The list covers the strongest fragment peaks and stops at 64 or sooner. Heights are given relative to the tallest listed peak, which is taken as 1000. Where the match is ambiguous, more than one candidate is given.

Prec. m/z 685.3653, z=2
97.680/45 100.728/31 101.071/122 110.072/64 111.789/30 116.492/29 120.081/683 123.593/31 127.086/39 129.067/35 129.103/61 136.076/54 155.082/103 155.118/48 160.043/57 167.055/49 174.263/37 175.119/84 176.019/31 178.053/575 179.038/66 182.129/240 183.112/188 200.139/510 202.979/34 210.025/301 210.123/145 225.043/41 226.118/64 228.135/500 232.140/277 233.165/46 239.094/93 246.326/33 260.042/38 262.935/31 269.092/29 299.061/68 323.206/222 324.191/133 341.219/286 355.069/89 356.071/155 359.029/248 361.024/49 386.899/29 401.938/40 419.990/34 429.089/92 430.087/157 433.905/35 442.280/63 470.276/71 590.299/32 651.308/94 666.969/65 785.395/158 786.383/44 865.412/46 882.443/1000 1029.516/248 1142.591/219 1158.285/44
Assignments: a1 101.071, imm(F) 120.081, y1 175.119, a2 200.139, b2-H2O 210.123, b2 228.135, y2 232.140, b3-H2O 323.206, b3-NH3 324.191, b3 341.219, b4-H2O 470.276, internal PPNNLD 651.308, y7 785.395, y8-NH3 865.412, y8 882.443, y9 1029.516, y10 1142.591
Call: QVLFPPNNLDGR (very strong, 99%)
Formula: C61H96N18O18 | Matched intensity: 56% | Bonds covered: 6 of 11 | Protein: Uncharacterized protein (LtaPh_3120600, A0A640KP81) | Protein's organism: Leishmania tarentolae

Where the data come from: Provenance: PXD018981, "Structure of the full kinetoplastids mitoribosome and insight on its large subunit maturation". The study covers Leishmania tarentolae and Trypanosoma cruzi cruzi. The protease used was trypsin. The mass spectrometer used for acquisition was Q Exactive.